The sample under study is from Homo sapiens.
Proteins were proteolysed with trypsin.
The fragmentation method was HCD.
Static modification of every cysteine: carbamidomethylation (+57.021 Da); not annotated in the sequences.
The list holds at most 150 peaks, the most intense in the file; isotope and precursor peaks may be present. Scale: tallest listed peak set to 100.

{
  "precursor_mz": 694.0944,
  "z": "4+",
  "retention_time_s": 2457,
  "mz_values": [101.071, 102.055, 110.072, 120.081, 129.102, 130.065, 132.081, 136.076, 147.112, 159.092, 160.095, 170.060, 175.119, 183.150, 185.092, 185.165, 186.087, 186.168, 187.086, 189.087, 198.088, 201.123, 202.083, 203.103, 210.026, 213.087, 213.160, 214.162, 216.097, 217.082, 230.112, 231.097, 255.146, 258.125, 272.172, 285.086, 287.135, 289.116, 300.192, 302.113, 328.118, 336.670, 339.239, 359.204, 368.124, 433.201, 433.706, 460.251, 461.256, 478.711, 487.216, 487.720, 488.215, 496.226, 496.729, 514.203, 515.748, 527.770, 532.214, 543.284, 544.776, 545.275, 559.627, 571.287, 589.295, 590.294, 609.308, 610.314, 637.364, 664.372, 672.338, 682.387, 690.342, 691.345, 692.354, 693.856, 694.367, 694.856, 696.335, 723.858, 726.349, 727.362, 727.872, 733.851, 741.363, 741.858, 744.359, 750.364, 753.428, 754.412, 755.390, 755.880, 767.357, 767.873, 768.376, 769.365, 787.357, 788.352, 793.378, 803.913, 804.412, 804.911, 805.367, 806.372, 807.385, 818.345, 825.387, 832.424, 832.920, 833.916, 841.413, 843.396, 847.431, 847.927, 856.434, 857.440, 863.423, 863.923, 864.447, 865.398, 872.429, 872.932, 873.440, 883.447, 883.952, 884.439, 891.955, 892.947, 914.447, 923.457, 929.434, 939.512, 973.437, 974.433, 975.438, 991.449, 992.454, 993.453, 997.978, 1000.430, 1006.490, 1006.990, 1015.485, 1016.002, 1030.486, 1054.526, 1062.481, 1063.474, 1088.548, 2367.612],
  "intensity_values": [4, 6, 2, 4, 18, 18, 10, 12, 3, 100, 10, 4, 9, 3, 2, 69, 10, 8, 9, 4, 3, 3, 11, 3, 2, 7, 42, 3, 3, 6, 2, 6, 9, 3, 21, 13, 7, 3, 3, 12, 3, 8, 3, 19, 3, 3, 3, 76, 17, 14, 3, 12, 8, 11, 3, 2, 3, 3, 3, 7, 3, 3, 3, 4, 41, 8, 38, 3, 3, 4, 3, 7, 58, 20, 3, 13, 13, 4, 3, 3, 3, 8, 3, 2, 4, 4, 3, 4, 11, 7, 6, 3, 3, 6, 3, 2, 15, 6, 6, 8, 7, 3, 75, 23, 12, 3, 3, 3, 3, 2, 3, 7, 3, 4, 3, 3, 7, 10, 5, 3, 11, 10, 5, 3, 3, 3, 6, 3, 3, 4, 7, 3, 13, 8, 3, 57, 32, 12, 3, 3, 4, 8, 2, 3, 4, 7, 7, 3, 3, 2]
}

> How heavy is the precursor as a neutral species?
Take the m/z, subtract 1.00728, multiply what remains by 4, and you get 2772.348 Da.

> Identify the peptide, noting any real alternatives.
VLSNSGWGQTPIKQNTAWDTETSPR - confident

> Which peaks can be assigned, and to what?
immonium Q 101.071
immonium E 102.055
immonium W 159.092
immonium W 13C 160.095
y1 175.119
internal SP 185.092
a2 185.165
internal GQ 186.087
a2 13C 186.168
internal TS 189.087
internal NT-H2O 198.088
internal LS 201.123
internal SN 202.083
internal TE-CO 203.103
internal TE-H2O 213.087
b2 213.160
b2 13C 214.162
internal NT 216.097
internal DT 217.082
internal QT 230.112
internal TE 231.097
y2-NH3 255.146
internal AW 258.125
y2 272.172
internal GQT 287.135
internal SNS 289.116
b3 300.192
internal WD 302.113
y6-H2O++ 336.670
internal PIK 339.239
y3 359.204
y4 460.251
y4 13C 461.256
y8-H2O++ 487.216
y8-NH3++ 487.720
y8++ 496.226
y8++ 13C 496.729
y5-H2O 571.287
y5 589.295
y5 13C 590.294
y6-H2O 672.338
internal PIKQNT 682.387
y6 690.342
y6 13C 691.345
y6 13C2 692.354
b7-H2O 726.349
b7 744.359
y13++ 767.357
y7-H2O 787.357
y7 805.367
y7 13C 806.372
y22+++ 825.387
b16-H2O++ 847.431
b16-NH3++ 847.927
b16++ 856.434
y15-H2O++ 863.423
y15-NH3++ 863.923
y15++ 872.429
y15++ 13C 872.932
y15++ 13C2 873.440
b17-NH3++ 883.447
b17-NH3++ 13C 883.952
b17++ 891.955
y16-NH3++ 914.447
b9 929.434
y8-H2O 973.437
y8-H2O 13C 974.433
y8-H2O 13C2 975.438
y8 991.449
y8 13C 992.454
y8 13C2 993.453
y18-H2O++ 1006.490
y18-NH3++ 1006.990
y18++ 1015.485
b10 1030.486
y9 1062.481

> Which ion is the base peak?
m/z 159.092 is assigned as immonium W, that is, the immonium ion of tryptophan.

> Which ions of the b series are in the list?
b2, b3, b7, b9, b10, b16 and b17.